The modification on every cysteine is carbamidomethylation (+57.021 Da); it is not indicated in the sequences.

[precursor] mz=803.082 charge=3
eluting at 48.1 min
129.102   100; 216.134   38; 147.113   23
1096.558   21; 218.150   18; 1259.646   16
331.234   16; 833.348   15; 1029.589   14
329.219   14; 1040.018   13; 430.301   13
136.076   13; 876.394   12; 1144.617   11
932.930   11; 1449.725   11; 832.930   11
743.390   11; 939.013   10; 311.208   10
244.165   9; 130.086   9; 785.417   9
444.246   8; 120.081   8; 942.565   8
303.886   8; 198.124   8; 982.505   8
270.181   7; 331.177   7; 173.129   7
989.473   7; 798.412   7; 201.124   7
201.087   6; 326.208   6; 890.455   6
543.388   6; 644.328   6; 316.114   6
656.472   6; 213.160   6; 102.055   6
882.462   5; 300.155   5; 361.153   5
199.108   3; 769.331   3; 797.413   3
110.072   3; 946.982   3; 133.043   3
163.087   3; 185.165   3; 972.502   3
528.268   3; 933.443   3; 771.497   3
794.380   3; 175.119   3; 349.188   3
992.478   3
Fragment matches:
* 102.06 = E immonium
* 129.10 = y1-18
* 130.09 = y1-17
* 147.11 = y1
* 185.17 = internal IV-28
* 198.12 = b2-18
* 199.11 = b2-17
* 201.09 = internal AE
* 201.12 = y2-17
* 213.16 = internal IV
* 216.13 = b2
* 218.15 = y2
* 300.16 = internal LDA
* 311.21 = b3-18
* 316.11 = internal DAE
* 329.22 = b3
* 331.23 = y3
* 430.30 = y4
* 444.25 = b4
* 543.39 = y5
* 644.33 = b6
* 656.47 = y6
* 743.39 = b7
* 771.50 = y7
* 797.41 = precursor-17^3+
* 832.93 = y15^2+
* 876.39 = b16^2+
* 882.46 = y16^2+
* 932.93 = b17^2+
* 942.57 = y9
* 946.98 = y17^2+
* 982.51 = y18^2+
* 989.47 = b18^2+
* 1029.59 = y10
* 1040.02 = y19^2+
* 1096.56 = y20^2+
* 1144.62 = y11
* 1259.65 = y12
* 1449.73 = y13
Best match: SKLDAEVSKW[+3.9949]DDSGNDIIVLAK (90%)
Mods: oxidation to kynurenine on W10; Bond coverage: 18 of 21; Precursor neutral mass: 2406.224 Da; Order taken from the database: S1-K2, S8-K9, G14-N15

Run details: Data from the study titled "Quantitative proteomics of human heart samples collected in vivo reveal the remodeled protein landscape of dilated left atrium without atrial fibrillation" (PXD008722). In terms of species, the sample is from Homo sapiens. Conditions of this sample: material: right atrium biopsy; clinical group: mitral valve regurgitation; fraction: 10. Proteolysis was carried out with trypsin. For these measurements the instrument was Q Exactive and fragmentation was done by HCD.